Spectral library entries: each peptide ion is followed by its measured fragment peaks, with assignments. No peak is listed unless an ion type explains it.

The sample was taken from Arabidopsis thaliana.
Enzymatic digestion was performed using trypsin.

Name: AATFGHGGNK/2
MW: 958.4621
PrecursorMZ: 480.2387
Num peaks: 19
143.082 29 b2
147.113 19 y1
167.093 3 int GH-CO
173.093 4 int AT
195.088 9 int GH
226.119 23 b3-H2O
244.130 24 b3
358.677 11 y7++
375.198 37 y4
400.197 16 y8-H2O++
409.201 28 y8++
471.237 8 precursor-H2O++
512.259 31 y5
552.253 5 y6-NH3
569.281 100 y6
699.326 8 b8
716.348 77 y7
800.368 7 y8-NH3
817.398 70 y8
Assignment confidence: 99%

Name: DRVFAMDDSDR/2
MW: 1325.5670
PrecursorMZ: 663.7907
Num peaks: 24
158.091 8 y1-NH3
175.118 46 y1
255.108 33 b2-NH3
272.134 12 b2
273.117 4 y2-NH3
354.176 13 b3-NH3
360.150 4 y3-NH3
371.203 3 b3
377.177 47 y3
492.202 32 y4
518.273 3 b4
589.305 5 b5
597.762 5 y10-NH3++
606.275 100 y10++
703.313 2 b6-NH3
720.347 12 b6
738.267 10 y6
809.302 16 y7
835.373 37 b7
950.399 46 b8
956.371 30 y8
1037.432 12 b9
1055.439 25 y9
1152.455 40 b10
Assignment confidence: 99%

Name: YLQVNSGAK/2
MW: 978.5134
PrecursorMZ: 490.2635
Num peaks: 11
147.112 20 y1
201.124 5 y2-NH3
249.159 78 a2
275.171 8 y3
277.154 7 b2
362.201 9 y4
476.246 32 y5
575.312 52 y6
686.346 61 y7-NH3
703.373 100 y7
816.456 24 y8
Assignment confidence: 99%

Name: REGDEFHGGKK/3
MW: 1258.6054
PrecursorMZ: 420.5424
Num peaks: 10
147.113 48 y1
195.088 7 int HG
285.135 13 int FH
389.252 16 y4
458.203 86 b4
526.311 16 y5
559.246 18 a5
587.244 100 b5
706.316 20 a6
734.312 69 b6
Assignment confidence: 99%